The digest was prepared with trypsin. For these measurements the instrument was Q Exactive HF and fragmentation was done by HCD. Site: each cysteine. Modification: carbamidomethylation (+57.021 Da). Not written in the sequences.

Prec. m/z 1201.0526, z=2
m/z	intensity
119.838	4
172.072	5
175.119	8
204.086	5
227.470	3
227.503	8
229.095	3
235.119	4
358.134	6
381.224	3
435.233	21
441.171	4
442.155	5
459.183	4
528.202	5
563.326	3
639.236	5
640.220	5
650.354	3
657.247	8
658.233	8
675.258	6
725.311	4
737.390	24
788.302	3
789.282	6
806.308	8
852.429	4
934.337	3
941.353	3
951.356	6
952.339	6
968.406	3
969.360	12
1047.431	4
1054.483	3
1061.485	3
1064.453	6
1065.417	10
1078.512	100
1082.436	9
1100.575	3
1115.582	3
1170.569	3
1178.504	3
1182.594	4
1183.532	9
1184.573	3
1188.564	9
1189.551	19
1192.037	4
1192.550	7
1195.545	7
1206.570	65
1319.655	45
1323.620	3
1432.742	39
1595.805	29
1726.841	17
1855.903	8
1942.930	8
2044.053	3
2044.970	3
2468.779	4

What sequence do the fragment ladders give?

With m/z 1201.0526 and charge 2+, the precursor has a neutral mass of 2400.091 Da.

The y ions, taken from the C-terminus, build up from water plus a proton (19.018):
y1 175.119: +156.101 = R
y3 435.233: +260.114 = a mass that would fit L/I + M(+15.99), or P + Y
y4 563.326: +128.093 = K
y5 650.354: +87.028 = S
y6 737.390: +87.036 = S
y7 852.429: +115.039 = D
y9 1078.512: +226.083 = a mass that would fit E + P
y10 1206.570: +128.058 = Q
y11 1319.655: +113.085 = L/I
y12 1432.742: +113.087 = L/I
y13 1595.805: +163.063 = Y
y14 1726.841: +131.036 = M
y15 1855.903: +129.062 = E
y16 1942.930: +87.027 = S
Gap between the last y ion and the whole peptide (MH+): 458.17 = unidentified residues

b series, N-terminal residue first, counted from a proton (1.007):
b2 172.072: +171.065 = a mass that would fit G + N
b3 229.095: +57.023 = G
b4 358.134: +129.039 = E
b5 459.183: +101.049 = T
b7 675.258: +216.075 = a mass that would fit D + T, or E + S
b8 806.308: +131.050 = M
b9 969.360: +163.052 = Y
b10 1082.436: +113.076 = L/I

These steps get as far as (171.065 Da)GETSEMYLLQ(226.083 Da)DSSK(260.114 Da)R, leaving the gaps open. L = Leu or Ile.

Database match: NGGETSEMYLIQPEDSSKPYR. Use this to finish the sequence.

171.065 Da is NG, whose residues add up to 171.064.
226.083 Da is PE, whose residues add up to 226.095.
260.114 Da is PY, whose residues add up to 260.116.
Peptide mass: 2400.090 Da (calculated).

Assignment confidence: firm
Annotated peaks: 175.12: y1, 435.23: y3, 563.33: y4, 650.35: y5, 737.39: y6, 852.43: y7, 1078.51: y9, 1206.57: y10, 1319.66: y11, 1432.74: y12, 1595.81: y13, 1726.84: y14, 1855.90: y15, 1942.93: y16, 172.07: b2, 229.10: b3, 358.13: b4, 459.18: b5, 675.26: b7, 806.31: b8, 969.36: b9, 1082.44: b10, 1195.55: b11, 1061.49: y9-NH3, 1188.56: y10-H2O, 1189.55: y10-NH3, 441.17: b5-H2O, 442.16: b5-NH3, 528.20: b6-H2O, 657.25: b7-H2O, 658.23: b7-NH3, 788.30: b8-H2O, 789.28: b8-NH3, 951.36: b9-H2O, 952.34: b9-NH3, 1064.45: b10-H2O, 1065.42: b10-NH3, 1178.50: b11-NH3, 1192.04: precursor-H2O^2, 1192.55: precursor-NH3^2